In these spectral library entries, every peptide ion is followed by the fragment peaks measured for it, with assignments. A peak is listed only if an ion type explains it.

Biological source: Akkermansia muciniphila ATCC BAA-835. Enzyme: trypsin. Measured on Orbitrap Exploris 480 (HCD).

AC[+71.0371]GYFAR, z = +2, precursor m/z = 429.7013
Mz 613.309 ab 1.00 assignment y5; Mz 218.096 ab 0.31 assignment a2; Mz 393.224 ab 0.12 assignment y3; Mz 175.119 ab 0.12 assignment y1;
Mz 556.288 ab 0.11 assignment y4; Mz 787.355 ab 0.10 assignment y6; Mz 120.081 ab 0.08 assignment immonium F; Mz 246.091 ab 0.07 assignment b2;
Mz 394.177 ab 0.06 assignment y6++; Mz 376.198 ab 0.05 assignment y3-NH3; Mz 368.158 ab 0.03 assignment internal GYF; Mz 246.156 ab 0.03 assignment y2;
Mz 229.130 ab 0.03 assignment y2-NH3; Mz 596.284 ab 0.02 assignment y5-NH3; Mz 136.076 ab 0.02 assignment immonium Y
Certainty: 90%

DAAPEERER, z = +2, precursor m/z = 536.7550
Mz 479.241 ab 1.00 assignment y8++; Mz 408.203 ab 0.37 assignment y6++; Mz 187.071 ab 0.29 assignment b2; Mz 399.690 ab 0.28 assignment y6-NH3++;
Mz 798.373 ab 0.25 assignment y6-NH3; Mz 175.119 ab 0.20 assignment y1; Mz 815.400 ab 0.18 assignment y6; Mz 443.722 ab 0.16 assignment y7++;
Mz 159.076 ab 0.12 assignment a2; Mz 295.156 ab 0.11 assignment y4++; Mz 102.055 ab 0.09 assignment immonium E; Mz 898.385 ab 0.07 assignment b8;
Mz 870.398 ab 0.06 assignment a8; Mz 435.212 ab 0.05 assignment y7-NH3++; Mz 258.108 ab 0.05 assignment b3; Mz 701.319 ab 0.05 assignment y5-NH3;
Mz 460.263 ab 0.04 assignment y3; Mz 869.412 ab 0.04 assignment y7-NH3; Mz 589.304 ab 0.03 assignment y4; Mz 112.087 ab 0.03 assignment immonium R-NH3;
Mz 572.280 ab 0.03 assignment y4-NH3; Mz 287.134 ab 0.03 assignment y2-NH3
Certainty: 99%

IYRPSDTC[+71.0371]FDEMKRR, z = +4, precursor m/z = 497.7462
Mz 625.626 ab 1.00 assignment y14+++; Mz 175.119 ab 0.32 assignment y1; Mz 491.251 ab 0.21 assignment y7++; Mz 571.271 ab 0.17 assignment y13+++;
Mz 820.375 ab 0.17 assignment b13-H2O++; Mz 360.202 ab 0.14 assignment y5++; Mz 778.354 ab 0.13 assignment y12++; Mz 578.271 ab 0.12 assignment y8++;
Mz 628.799 ab 0.10 assignment y9++; Mz 136.076 ab 0.10 assignment immonium Y; Mz 482.741 ab 0.09 assignment y7-NH3++; Mz 112.087 ab 0.08 assignment immonium R-NH3;
Mz 732.373 ab 0.08 assignment b6; Mz 120.081 ab 0.08 assignment immonium F; Mz 417.715 ab 0.06 assignment y6++; Mz 833.413 ab 0.04 assignment b7;
Mz 249.161 ab 0.04 assignment a2; Mz 409.205 ab 0.04 assignment y6-NH3++
Certainty: 90%

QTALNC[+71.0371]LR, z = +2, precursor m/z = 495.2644
Mz 486.258 ab 1.00 assignment p-H2O++; Mz 576.291 ab 0.84 assignment y4; Mz 760.413 ab 0.76 assignment y6; Mz 689.376 ab 0.42 assignment y5;
Mz 175.119 ab 0.27 assignment y1; Mz 462.249 ab 0.25 assignment y3; Mz 861.461 ab 0.18 assignment y7; Mz 559.266 ab 0.14 assignment y4-NH3;
Mz 212.103 ab 0.13 assignment b2-H2O; Mz 101.071 ab 0.09 assignment a1; Mz 230.113 ab 0.08 assignment b2; Mz 283.140 ab 0.07 assignment b3-H2O;
Mz 288.202 ab 0.07 assignment y2; Mz 672.352 ab 0.05 assignment y5-NH3
Certainty: 90%